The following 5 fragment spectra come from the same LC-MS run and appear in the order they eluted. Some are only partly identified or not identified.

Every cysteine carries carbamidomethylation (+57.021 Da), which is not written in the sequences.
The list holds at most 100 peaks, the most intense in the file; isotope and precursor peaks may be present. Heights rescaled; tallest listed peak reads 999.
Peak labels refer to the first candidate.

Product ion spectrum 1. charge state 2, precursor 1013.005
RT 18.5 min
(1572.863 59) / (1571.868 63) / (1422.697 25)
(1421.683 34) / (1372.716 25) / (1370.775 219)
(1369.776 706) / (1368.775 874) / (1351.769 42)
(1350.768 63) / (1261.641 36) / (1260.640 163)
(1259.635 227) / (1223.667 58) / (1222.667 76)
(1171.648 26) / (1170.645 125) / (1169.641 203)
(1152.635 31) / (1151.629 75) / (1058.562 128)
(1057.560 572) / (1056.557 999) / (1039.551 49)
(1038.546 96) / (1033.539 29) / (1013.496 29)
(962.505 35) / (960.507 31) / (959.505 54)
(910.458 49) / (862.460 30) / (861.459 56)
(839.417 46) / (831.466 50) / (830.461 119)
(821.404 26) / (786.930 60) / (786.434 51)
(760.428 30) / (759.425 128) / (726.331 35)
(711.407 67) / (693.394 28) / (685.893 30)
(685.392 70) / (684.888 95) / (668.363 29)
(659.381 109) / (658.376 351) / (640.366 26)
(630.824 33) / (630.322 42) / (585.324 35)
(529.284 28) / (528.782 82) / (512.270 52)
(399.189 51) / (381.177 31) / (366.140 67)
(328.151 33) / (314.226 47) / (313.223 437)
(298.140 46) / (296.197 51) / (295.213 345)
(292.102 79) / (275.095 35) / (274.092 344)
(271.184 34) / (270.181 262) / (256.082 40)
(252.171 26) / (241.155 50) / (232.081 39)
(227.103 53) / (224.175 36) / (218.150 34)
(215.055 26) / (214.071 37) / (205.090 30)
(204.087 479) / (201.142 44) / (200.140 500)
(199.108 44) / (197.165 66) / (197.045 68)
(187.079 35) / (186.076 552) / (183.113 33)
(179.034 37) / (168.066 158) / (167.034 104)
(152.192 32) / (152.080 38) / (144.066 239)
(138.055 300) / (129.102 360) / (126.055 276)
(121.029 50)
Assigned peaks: nothing assigned
Leading candidate: unidentified

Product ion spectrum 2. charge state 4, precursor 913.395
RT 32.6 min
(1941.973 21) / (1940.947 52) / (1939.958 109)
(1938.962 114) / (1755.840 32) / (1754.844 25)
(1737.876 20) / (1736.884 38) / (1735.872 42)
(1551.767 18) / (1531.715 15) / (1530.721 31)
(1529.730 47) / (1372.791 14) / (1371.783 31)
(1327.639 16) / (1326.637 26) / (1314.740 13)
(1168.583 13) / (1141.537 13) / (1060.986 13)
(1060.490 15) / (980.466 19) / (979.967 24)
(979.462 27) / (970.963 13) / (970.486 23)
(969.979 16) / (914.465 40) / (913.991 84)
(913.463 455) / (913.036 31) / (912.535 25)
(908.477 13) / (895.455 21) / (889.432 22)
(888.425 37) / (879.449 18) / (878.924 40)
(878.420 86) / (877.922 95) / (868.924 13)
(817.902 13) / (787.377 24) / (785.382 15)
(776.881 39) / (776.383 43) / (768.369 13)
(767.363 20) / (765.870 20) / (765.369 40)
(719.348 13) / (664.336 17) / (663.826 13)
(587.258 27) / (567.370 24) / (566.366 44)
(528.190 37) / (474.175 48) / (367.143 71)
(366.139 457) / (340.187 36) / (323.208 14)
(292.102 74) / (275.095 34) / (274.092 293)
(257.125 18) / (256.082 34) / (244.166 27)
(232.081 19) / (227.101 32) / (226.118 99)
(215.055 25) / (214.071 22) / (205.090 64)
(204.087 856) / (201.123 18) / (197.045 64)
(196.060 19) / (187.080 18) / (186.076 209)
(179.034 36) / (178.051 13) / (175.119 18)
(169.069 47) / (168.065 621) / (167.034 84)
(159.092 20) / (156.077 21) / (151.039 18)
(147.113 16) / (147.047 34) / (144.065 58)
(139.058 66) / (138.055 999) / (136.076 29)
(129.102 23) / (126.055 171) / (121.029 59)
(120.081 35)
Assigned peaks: 156.077 -> y1 +H, 257.125 -> y2 +T, 474.175 -> y4 +GC, 587.258 -> y5 +L, 787.377 -> y7 +SL, 888.425 -> y8 +T, 1326.637 -> y12, 663.826 -> y12 2+, 1551.767 -> y14 +PQ, 776.383 -> y14 2+, 719.348 -> y13-NH3 2+, 138.055 -> ox HexNAc fragment, 144.065 -> ox HexNAc fragment, 168.065 -> ox HexNAc-2H2O, 186.076 -> ox HexNAc-H2O, 204.087 -> ox HexNAc, 274.092 -> ox NeuAc-H2O, 292.102 -> ox NeuAc, 366.139 -> ox HexHexNAc, 528.190 -> ox Hex2HexNAc, 969.979 -> Y1 2+, 1735.872 -> Y0, 1938.962 -> Y1, 201.123 -> VT internal, 226.118 -> PQ internal, 139.058 -> ox HexNAc fragment 13C, 169.069 -> ox HexNAc-2H2O 13C, 187.080 -> ox HexNAc-H2O 13C, 205.090 -> ox HexNAc 13C, 275.095 -> ox NeuAc-H2O 13C, 367.143 -> ox HexHexNAc 13C, 776.881 -> y14 2+ 13C, 889.432 -> y8 13C, 970.486 -> Y1 2+ 13C, 1327.639 -> y12 13C, 1736.884 -> Y0 13C, 1737.876 -> Y0 13C2, 1939.958 -> Y1 13C, 1940.947 -> Y1 13C2
Leading candidate: ALPQPQN(+1913.68)VTSLLGCTH isolated at M+1 (good)
Mods: an N-glycan of composition HexNAc4Hex5NeuAc1 on N7
Share of listed intensity explained: 67%
Backbone bonds with an ion: 8 of 15
Taxon: Homo sapiens

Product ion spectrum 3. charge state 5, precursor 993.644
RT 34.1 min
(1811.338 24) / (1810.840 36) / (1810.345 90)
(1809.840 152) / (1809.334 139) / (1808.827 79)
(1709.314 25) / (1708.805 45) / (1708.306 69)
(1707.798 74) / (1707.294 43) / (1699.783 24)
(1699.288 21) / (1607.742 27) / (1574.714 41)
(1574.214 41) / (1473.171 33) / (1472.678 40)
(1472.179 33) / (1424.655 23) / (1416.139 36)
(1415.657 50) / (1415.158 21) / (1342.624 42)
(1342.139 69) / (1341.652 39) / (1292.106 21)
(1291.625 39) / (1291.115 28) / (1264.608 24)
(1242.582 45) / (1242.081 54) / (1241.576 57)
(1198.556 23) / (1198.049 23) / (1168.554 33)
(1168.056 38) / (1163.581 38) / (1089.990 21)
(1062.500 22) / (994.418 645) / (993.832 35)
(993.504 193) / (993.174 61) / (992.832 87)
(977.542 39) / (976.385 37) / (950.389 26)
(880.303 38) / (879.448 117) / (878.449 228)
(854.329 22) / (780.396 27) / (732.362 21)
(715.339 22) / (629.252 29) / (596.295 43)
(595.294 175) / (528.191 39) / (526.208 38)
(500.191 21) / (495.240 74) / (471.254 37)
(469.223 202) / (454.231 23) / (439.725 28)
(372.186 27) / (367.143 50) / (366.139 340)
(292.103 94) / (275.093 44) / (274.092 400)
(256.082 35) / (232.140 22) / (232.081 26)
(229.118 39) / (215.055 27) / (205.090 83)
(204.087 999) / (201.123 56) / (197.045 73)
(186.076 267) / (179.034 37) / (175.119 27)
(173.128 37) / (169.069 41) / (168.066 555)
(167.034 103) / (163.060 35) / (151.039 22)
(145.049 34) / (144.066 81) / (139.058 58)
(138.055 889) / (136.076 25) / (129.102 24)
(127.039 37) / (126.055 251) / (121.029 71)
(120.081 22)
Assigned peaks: 175.119 -> y1 +R, 232.140 -> y2 +G, 595.294 -> y5 +PEH, 878.449 -> y8 +PSV, 439.725 -> y8 2+, 1264.608 -> y12, 1424.655 -> y13 +C, 1062.500 -> y19 2+, 1198.049 -> y22 2+ +AEA, 1241.576 -> y23 2+ +S, 1291.115 -> y24 2+ +V, 1341.652 -> y25 2+ +T, 1415.158 -> y26 2+ +F, 1472.179 -> y27 2+ +N, 201.123 -> b2 +SL, 372.186 -> b4 +GN, 471.254 -> b5 +V, 732.362 -> b7 +NF, 454.231 -> b5-NH3, 715.339 -> b7-NH3, 173.128 -> a2, 138.055 -> ox HexNAc fragment, 144.066 -> ox HexNAc fragment, 168.066 -> ox HexNAc-2H2O, 186.076 -> ox HexNAc-H2O, 204.087 -> ox HexNAc, 274.092 -> ox NeuAc-H2O, 292.103 -> ox NeuAc, 366.139 -> ox HexHexNAc, 528.191 -> ox Hex2HexNAc, 1707.294 -> Y0 2+, 1808.827 -> Y1 2+, 229.118 -> EV internal, 120.081 -> immonium F, 139.058 -> ox HexNAc fragment 13C, 169.069 -> ox HexNAc-2H2O 13C, 205.090 -> ox HexNAc 13C, 275.093 -> ox NeuAc-H2O 13C, 367.143 -> ox HexHexNAc 13C, 596.295 -> y5 13C, 879.448 -> y8 13C, 1198.556 -> y22 2+ 13C, 1242.081 -> y23 2+ 13C, 1242.582 -> y23 2+ 13C2, 1291.625 -> y24 2+ 13C, 1415.657 -> y26 2+ 13C, 1472.678 -> y27 2+ 13C, 1473.171 -> y27 2+ 13C2, 1707.798 -> Y0 2+ 13C, 1708.306 -> Y0 2+ 13C2, 1708.805 -> Y0 2+ 13C3, 1809.334 -> Y1 2+ 13C, 1809.840 -> Y1 2+ 13C2, 1810.345 -> Y1 2+ 13C3
Leading candidate: SLGNVN(+1548.54)FTVSAEALESQELCGTEVPSVPEHGR isolated at M+2 (good)
Mods: an N-glycan of composition HexNAc3Hex4NeuAc1 on N6
Share of listed intensity explained: 68%
Backbone bonds with an ion: 15 of 31
Taxon: Homo sapiens

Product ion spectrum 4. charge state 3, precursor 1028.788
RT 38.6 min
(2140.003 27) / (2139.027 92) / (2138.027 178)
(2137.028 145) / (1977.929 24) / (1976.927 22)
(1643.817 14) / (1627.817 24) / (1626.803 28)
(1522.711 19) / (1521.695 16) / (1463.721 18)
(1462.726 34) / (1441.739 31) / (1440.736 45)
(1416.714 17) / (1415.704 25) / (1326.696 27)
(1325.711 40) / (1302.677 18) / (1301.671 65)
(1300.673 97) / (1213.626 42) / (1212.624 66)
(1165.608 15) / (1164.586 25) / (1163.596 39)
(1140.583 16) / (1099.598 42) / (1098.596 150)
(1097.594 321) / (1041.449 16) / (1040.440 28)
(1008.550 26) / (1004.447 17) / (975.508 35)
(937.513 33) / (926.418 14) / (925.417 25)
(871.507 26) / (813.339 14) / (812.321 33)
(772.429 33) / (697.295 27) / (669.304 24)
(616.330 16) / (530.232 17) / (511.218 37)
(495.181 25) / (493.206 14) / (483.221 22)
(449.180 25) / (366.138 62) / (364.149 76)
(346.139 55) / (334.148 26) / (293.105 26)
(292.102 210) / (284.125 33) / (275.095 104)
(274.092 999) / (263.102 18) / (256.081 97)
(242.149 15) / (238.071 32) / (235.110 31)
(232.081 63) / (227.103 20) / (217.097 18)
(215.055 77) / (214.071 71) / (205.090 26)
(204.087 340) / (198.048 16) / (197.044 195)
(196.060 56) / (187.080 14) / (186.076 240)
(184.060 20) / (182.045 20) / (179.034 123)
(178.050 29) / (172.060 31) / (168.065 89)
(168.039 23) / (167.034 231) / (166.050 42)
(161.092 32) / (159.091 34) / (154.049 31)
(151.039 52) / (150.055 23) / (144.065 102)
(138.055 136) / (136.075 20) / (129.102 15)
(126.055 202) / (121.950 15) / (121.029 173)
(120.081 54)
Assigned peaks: 161.092 -> y2 +AA, 616.330 -> y7, 772.429 -> y8 +R, 871.507 -> y9 +V, 1097.594 -> y11 +PE, 1212.624 -> y12 +D, 1325.711 -> y13 +L, 1440.736 -> y14 +D, 1626.803 -> y15 +W, 235.110 -> b2 +FS, 364.149 -> b3 +E, 511.218 -> b4 +F, 697.295 -> b5 +W, 812.321 -> b6 +D, 925.417 -> b7 +L, 1040.440 -> b8 +D, 1521.695 -> b12, 1976.927 -> b17, 242.149 -> y3-H2O, 217.097 -> b2-H2O, 346.139 -> b3-H2O, 493.206 -> b4-H2O, 483.221 -> a4, 669.304 -> a5, 138.055 -> ox HexNAc fragment, 144.065 -> ox HexNAc fragment, 168.065 -> ox HexNAc-2H2O, 186.076 -> ox HexNAc-H2O, 204.087 -> ox HexNAc, 274.092 -> ox NeuAc-H2O, 292.102 -> ox NeuAc, 366.138 -> ox HexHexNAc, 2137.028 -> Y0, 227.103 -> PE internal, 449.180 -> FWD internal, 120.081 -> immonium F, 159.091 -> immonium W, 187.080 -> ox HexNAc-H2O 13C, 205.090 -> ox HexNAc 13C, 275.095 -> ox NeuAc-H2O 13C, 293.105 -> ox NeuAc 13C, 926.418 -> b7 13C, 1041.449 -> b8 13C, 1098.596 -> y11 13C, 1099.598 -> y11 13C2, 1213.626 -> y12 13C, 1441.739 -> y14 13C, 1522.711 -> b12 13C, 1627.817 -> y15 13C, 1977.929 -> b17 13C, 2138.027 -> Y0 13C, 2139.027 -> Y0 13C2
Leading candidate: FSEFWDLDPEVRPTSAVAA + O-linked sugar of composition HexNAc1Hex1NeuAc2 (+947.323 Da) (site open) (good)

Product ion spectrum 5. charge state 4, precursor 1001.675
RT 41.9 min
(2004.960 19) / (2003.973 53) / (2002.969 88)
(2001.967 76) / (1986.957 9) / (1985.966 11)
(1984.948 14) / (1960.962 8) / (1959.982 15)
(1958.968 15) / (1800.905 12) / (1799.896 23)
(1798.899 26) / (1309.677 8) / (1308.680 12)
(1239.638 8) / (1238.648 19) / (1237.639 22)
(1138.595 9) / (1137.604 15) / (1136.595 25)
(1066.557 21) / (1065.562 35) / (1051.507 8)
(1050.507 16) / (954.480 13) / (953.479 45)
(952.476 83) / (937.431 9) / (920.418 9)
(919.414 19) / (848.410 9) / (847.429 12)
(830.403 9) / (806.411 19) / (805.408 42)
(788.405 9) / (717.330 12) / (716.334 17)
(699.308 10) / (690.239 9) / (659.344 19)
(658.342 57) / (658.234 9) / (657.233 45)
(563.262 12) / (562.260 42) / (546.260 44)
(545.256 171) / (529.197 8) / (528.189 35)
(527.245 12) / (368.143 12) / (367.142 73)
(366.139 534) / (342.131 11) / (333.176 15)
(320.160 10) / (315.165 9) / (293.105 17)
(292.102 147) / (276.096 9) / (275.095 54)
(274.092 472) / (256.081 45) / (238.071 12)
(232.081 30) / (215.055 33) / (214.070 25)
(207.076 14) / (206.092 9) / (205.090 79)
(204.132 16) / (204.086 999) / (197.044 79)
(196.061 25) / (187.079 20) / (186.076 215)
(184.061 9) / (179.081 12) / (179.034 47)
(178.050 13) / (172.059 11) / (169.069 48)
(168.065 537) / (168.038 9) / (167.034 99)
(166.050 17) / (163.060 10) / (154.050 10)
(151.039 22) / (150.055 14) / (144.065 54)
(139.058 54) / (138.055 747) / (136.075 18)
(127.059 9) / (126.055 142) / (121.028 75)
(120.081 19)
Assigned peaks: nothing assigned
Leading candidate: unidentified

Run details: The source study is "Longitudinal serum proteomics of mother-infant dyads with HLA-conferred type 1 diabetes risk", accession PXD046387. The origin of the sample is Homo sapiens. Sample details: material: cord blood serum; clinical group: HLA-conferred type 1 diabetes risk; time: birth. The peptides result from digestion with trypsin. The instrument was Q Exactive HF, and the fragmentation method was HCD.